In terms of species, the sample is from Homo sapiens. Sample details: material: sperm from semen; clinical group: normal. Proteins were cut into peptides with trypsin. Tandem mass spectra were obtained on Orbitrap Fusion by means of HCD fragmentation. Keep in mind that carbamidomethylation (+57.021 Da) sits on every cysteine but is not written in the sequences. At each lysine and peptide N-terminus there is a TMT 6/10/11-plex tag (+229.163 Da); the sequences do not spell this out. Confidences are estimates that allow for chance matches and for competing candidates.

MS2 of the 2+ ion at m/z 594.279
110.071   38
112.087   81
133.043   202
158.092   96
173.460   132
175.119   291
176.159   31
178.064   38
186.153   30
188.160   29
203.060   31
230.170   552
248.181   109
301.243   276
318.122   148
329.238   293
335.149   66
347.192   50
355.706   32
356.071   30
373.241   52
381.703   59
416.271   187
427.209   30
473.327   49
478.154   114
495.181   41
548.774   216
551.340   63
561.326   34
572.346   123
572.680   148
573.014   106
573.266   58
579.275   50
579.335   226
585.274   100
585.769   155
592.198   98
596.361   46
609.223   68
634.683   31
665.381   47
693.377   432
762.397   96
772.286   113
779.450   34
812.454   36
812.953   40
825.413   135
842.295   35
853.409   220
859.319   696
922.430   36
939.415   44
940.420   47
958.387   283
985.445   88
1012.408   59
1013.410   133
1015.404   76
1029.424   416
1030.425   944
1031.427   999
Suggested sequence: VSYNCCR
Conf.: 0.99
Also possible: none
Formula: C45[13C]4H79N14[15N]O15S2
Backbone bonds with an ion: 6 of 6
Species: Homo sapiens
Precursor neutral mass: 1186.543 Da
What each peak is: [(859.319, "y6"), (230.170, "whole tag"), (693.377, "b4"), (329.238, "b1"), (175.119, "y1"), (301.243, "a1"), (579.335, "b3"), (853.409, "b5"), (133.043, "imm(C(cam))"), (416.271, "b2"), (585.769, "parent-NH3^2"), (318.122, "y2-NH3"), (825.413, "a5"), (478.154, "y3-NH3"), (772.286, "y5"), (585.274, "parent-H2O^2"), (592.198, "y4-NH3"), (158.092, "y1-NH3"), (112.087, "imm(R-NH3)"), (609.223, "y4"), (335.149, "y2"), (551.340, "a3"), (665.381, "a4"), (495.181, "y3"), (842.295, "y6-NH3"), (561.326, "b3-H2O")]